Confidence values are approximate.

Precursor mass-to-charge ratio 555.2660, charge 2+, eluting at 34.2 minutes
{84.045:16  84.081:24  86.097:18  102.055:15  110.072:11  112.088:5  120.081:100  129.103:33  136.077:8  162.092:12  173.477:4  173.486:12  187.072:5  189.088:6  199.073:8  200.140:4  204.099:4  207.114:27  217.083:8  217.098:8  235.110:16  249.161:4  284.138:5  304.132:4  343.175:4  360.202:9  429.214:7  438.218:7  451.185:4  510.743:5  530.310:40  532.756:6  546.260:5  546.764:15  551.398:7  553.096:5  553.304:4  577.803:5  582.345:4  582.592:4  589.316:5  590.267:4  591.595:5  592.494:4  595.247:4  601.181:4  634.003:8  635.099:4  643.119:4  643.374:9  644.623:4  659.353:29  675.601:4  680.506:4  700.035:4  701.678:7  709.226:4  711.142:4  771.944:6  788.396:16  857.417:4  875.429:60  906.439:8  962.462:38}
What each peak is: 204.099 y2 +NA, 360.202 y3 +R, 530.310 y5 +GL, 659.353 y6 +E, 788.396 y7 +E, 875.429 y8 +S, 438.218 y8++, 962.462 y9 +S, 235.110 b2 +FS, 451.185 b4 +SE, 906.439 b8, 510.743 b9++ +N, 187.072 y2-NH3, 343.175 y3-NH3, 857.417 y8-H2O, 429.214 y8-H2O++, 217.098 b2-H2O, 304.132 b3-H2O, 207.114 a2, 546.260 parent-H2O++, 189.088 internal SE-CO, 199.073 internal SE-H2O, 217.083 internal SE, 84.045 imm E-H2O, 86.097 imm L/I, 102.055 imm E, 112.088 imm R-NH3, 120.081 imm F
Matches: {"FSSEEGLRNA": "confident"}
Modifications: none
Molecular formula: C46H72N14O18
Calculated monoisotopic mass: 1108.5149 Da
Error: +2.3 ppm
Intensity explained: 65%
Backbone bonds with an ion: 8 of 9
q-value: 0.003
Taxon: Homo sapiens
Observed mass: 1108.517 Da
Order not fixed by the main ion series: G6-L7

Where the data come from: The sample was prepared from Homo sapiens. Sample conditions: run type: fraction series; strain: SK-N-MC expressing HLA-A*02:01; material: cells; health: Ewing sarcoma; treatment: interferon gamma; dose: 100 IU/mL; time: 24 h; extract: HLA class I peptides (bb7.2 immunoprecipitation); fraction: 2. Enzyme: none (no digestion step). Instrument = Orbitrap Fusion; fragmentation = HCD.